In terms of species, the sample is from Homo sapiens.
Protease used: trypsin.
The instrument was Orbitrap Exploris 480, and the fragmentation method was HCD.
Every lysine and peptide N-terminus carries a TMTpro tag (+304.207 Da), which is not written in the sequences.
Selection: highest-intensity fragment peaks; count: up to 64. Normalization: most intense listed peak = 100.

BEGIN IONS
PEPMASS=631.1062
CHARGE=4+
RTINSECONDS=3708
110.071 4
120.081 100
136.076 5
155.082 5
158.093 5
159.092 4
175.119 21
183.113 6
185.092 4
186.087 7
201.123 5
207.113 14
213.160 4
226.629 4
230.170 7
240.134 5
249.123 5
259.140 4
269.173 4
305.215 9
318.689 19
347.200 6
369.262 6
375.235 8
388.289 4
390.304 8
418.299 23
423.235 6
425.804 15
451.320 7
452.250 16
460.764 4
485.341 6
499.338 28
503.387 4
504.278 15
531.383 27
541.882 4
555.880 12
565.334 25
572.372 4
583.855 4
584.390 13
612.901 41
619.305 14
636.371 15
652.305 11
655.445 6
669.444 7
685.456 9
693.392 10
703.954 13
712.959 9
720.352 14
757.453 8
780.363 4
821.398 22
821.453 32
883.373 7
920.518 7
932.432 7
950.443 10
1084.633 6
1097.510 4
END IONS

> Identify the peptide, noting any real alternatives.
1) KLFIGGLSFETTDESLR	high, 99%

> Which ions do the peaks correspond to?
y1 175.12, y3 375.24, y4 504.28, y5 619.31, y6 720.35, y7 821.40, y8 950.44, y9 1097.51, b1++ 369.26, b2++ 425.80, b3++ 499.34, b4++ 555.88, b5++ 584.39, b6++ 612.90, b7++ 669.44, b8++ 712.96, y1-NH3 158.09, y8-H2O 932.43, b8-H2O++ 703.95, LS-H2O internal 183.11, LS internal 201.12, imm. F 120.08, tag ion 305.22

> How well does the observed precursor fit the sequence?
The m/z should be 631.1094 in theory, so the error is -5.1 ppm.

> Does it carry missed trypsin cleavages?
Uncut after K1; total 1.

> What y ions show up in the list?
y1, y3, y4, y5, y6, y7, y8 and y9.